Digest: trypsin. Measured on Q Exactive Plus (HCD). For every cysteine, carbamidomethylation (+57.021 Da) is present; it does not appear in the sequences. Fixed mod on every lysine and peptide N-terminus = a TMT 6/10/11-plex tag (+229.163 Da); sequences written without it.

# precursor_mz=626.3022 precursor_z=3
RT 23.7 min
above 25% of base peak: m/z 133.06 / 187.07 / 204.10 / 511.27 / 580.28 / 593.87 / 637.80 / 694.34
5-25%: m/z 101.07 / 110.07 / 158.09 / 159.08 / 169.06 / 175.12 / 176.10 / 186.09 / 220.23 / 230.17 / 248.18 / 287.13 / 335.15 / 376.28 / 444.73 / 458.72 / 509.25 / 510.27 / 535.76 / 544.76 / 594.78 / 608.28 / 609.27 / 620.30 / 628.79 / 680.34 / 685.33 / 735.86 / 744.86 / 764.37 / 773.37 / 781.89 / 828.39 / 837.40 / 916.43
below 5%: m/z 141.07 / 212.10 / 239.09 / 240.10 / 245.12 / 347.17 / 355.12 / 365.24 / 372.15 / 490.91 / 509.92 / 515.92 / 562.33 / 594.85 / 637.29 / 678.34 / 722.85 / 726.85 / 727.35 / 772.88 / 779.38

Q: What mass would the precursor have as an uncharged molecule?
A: Using (m/z − 1.00728) × 3, the mass is 1875.885 Da.

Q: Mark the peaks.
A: y1 +N = 133.06, y2 +A = 204.10, b5 = 779.38, b6 +H = 916.43, b6^2+ = 458.72, b7^2+ +T = 509.25, b8^2+ +A = 544.76, b9^2+ +A = 580.28, b10^2+ +D = 637.80, b11^2+ +L = 694.34, b12^2+ +T = 744.86, b13^2+ +G = 773.37, b14^2+ +Q = 837.40, y2-H2O = 186.09, y2-NH3 = 187.07, y4-NH3 = 372.15, b8-H2O^2+ = 535.76, b10-H2O^2+ = 628.79, b11-H2O^2+ = 685.33, b12-H2O^2+ = 735.86, b13-H2O^2+ = 764.37, b14-H2O^2+ = 828.39, internal-TG-H2O = 141.07, internal-TG = 159.08, internal-TGQ = 287.13, Q immonium = 101.07, H immonium = 110.07, whole tag = 230.17

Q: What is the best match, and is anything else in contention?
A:
  DGVDYHTAADLTGQAN (99%)

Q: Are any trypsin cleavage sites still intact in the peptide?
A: Zero missed sites.

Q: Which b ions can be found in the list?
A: b5, b6, b7, b8, b9, b10, b11, b12, b13 and b14.

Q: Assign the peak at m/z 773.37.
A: The annotation at m/z 773.37 is b13^2+, which stands for the first 13 residues (DGVDYHTAADLTG), charge 2+.

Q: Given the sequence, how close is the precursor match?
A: The computed m/z is 626.3007; the error is therefore +2.4 ppm.